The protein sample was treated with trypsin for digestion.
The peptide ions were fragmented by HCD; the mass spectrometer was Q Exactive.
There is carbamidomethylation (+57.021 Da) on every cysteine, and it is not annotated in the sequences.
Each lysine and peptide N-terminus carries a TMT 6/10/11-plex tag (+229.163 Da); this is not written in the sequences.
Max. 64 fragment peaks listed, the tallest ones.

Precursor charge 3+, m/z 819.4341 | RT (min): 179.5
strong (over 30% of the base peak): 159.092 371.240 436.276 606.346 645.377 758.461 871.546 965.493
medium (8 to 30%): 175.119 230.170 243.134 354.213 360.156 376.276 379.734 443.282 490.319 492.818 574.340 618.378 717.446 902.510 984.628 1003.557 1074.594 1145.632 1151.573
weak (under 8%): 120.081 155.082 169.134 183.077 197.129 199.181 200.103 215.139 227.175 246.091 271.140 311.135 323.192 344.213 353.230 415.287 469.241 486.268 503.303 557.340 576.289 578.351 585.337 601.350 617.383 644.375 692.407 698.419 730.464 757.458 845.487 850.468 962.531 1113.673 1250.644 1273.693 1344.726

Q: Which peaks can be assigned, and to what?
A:
  120.081 Imm-F
  159.092 Imm-W
  230.170 cleaved tag
  344.213 b1
  360.156 int. PFD
  376.276 y1
  415.287 a2
  443.282 b2
  490.319 y2
  578.351 a3
  601.350 y3-NH3
  606.346 b3
  618.378 y3
  717.446 y4
  850.468 b5
  962.531 y6
  965.493 b6
  1151.573 b7
  1250.644 b8

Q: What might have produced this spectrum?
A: NVYPFDWVIMNMVQNK
Reliability: 0.99

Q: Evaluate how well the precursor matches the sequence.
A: Taking 819.4339 as the calculated m/z, the error equals +0.3 ppm.

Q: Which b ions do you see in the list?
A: b1, b2, b3, b5, b6, b7 and b8.

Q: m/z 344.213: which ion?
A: The peak at m/z 344.213 comes from b1, that is, the first residue (N), charge 1+.